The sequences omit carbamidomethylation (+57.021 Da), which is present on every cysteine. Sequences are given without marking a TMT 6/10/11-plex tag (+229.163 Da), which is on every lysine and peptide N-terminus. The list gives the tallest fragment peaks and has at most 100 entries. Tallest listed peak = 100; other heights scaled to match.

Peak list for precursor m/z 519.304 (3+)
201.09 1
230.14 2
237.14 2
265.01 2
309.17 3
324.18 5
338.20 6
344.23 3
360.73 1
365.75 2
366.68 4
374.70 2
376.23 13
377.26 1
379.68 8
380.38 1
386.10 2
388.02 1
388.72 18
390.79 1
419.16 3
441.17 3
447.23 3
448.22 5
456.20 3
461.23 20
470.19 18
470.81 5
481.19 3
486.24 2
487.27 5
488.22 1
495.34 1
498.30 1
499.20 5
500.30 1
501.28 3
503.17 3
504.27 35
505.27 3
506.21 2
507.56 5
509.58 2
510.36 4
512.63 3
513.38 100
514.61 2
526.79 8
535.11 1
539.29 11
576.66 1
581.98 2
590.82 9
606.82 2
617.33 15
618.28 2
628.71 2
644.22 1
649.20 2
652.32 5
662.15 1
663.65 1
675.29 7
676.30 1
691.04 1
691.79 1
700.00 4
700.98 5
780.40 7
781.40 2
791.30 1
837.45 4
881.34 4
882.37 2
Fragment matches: 309.17: y3²⁺ | 338.20: b4²⁺ | 344.23: b1 | 376.23: y1 | 377.26: y1 isotope | 379.68: b5-H2O²⁺ | 388.72: b5²⁺ | 461.23: b6-H2O²⁺ | 470.19: b6²⁺ | 487.27: y2-NH3 | 488.22: y2-NH3 isotope | 504.27: y2 | 505.27: y2 isotope | 513.38: parent-H2O³⁺ | 526.79: b7²⁺ | 590.82: b8²⁺ | 617.33: y3 | 618.28: y3 isotope | 675.29: b4 | 676.30: b4 isotope | 780.40: y4 | 781.40: y4 isotope
Assignment: NPPHTYIQK
Certainty: 99%
Calculated monoisotopic mass: 1554.8924 Da | Matched intensity: 68% | Backbone bonds with an ion: 6 of 8 | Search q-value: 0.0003 | Observed mass: 1554.890 Da | Order not shown by the fragments: P2-H4

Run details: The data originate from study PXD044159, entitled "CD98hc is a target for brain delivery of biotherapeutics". The biological material was derived from Homo sapiens. Protease: trypsin. Fragmentation: CID; instrument: Orbitrap Fusion. Fragment m/z values are accurate only to about 0.5.